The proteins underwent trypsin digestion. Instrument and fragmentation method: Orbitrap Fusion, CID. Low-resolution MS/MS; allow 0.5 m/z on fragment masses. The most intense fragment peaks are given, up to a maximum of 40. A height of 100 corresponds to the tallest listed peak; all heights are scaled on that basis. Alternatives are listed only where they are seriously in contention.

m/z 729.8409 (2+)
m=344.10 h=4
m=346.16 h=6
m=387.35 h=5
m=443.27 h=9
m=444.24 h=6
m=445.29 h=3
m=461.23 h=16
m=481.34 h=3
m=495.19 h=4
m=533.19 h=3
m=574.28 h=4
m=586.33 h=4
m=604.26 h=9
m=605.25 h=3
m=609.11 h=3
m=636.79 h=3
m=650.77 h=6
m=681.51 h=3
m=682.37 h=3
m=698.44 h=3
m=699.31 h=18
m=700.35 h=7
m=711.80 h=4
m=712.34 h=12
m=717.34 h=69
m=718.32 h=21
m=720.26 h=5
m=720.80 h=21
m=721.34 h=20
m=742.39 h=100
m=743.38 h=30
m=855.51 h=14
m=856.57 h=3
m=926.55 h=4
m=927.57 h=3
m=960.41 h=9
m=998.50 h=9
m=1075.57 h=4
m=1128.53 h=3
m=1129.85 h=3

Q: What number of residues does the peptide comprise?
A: 15 residues in total.

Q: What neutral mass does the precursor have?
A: M = (m/z − 1.00728) × 2 = 1457.667 Da.

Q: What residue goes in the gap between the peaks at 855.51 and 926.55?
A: The spacing comes out at 71.04. That corresponds to alanine (A), residue mass 71.04.

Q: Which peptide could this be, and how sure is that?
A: DAGSSDALPAIDGNR
Match confidence: secure, 99%
Other possibilities: none in contention

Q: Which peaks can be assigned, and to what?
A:
346.16 → y3+
461.23 → y4+
574.28 → y5+
742.39 → y7+
855.51 → y8+
926.55 → y9+
1128.53 → y11+
636.79 → y13++
533.19 → b6+
604.26 → b7+
717.34 → b8+
998.50 → b11+
443.27 → y4-H2O+
586.33 → b7-H2O+
699.31 → b8-H2O+
720.80 → precursor-H2O++
605.25 → b7+ 13C
700.35 → b8-H2O+ 13C
718.32 → b8+ 13C
743.38 → y7+ 13C
856.57 → y8+ 13C
927.57 → y9+ 13C

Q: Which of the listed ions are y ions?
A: y3, y4, y5, y7, y8, y9, y11 and y13.